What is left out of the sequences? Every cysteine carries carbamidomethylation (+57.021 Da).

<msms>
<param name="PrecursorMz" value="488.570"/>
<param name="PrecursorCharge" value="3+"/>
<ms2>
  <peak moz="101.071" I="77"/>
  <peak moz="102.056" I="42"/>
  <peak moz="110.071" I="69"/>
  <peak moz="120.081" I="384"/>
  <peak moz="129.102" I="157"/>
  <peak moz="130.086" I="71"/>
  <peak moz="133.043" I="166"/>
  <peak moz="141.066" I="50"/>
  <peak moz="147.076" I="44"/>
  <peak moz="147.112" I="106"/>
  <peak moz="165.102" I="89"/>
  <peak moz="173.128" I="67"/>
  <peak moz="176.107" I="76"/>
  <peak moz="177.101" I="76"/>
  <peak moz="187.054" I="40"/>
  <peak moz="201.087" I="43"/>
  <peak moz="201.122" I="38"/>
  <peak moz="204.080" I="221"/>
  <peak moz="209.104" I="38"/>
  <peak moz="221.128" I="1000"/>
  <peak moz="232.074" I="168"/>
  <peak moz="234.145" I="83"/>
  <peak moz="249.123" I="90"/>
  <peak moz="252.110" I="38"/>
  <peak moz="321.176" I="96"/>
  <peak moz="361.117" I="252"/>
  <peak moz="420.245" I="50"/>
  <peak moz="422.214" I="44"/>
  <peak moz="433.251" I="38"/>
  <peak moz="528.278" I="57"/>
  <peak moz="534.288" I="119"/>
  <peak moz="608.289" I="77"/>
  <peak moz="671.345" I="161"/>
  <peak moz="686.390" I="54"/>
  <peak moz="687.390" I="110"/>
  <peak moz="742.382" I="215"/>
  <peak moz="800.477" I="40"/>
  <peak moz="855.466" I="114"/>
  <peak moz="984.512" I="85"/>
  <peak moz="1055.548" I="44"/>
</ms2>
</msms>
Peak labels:
mz,ion
147.11,y1
234.15,y2
321.18,y3
420.25,y4
534.29,y5
671.35,y6
742.38,y7
855.47,y8
984.51,y9
1055.55,y10
528.28,y10²⁺
608.29,y11²⁺
249.12,b2
129.10,y1-H2O
130.09,y1-NH3
221.13,a2
201.09,AE internal
204.08,CA-CO internal
209.10,AH internal
232.07,CA internal
252.11,HN internal
361.12,CAE internal
422.21,AHNV internal
102.06,imm. E
110.07,imm. H
120.08,imm. F
133.04,imm. C(cam)
Interpretation: TFCAEIAHNVSSK (secure)
Formula: C62H98N18O21S
Theoretical neutral mass: 1462.6875 Da
Intensity explained: 83%
Observed mass: 1462.688 Da
Residues the ladder does not order: T1-F2

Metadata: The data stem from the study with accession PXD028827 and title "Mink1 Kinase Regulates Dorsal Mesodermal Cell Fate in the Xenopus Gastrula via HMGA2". Sample organism: Xenopus tropicalis. Sample details: material: whole embryo lysate, soluble fraction; genotype: wild type; treatment: uninjected control; time: stage 11.5. MS/MS acquired on LTQ Orbitrap Elite.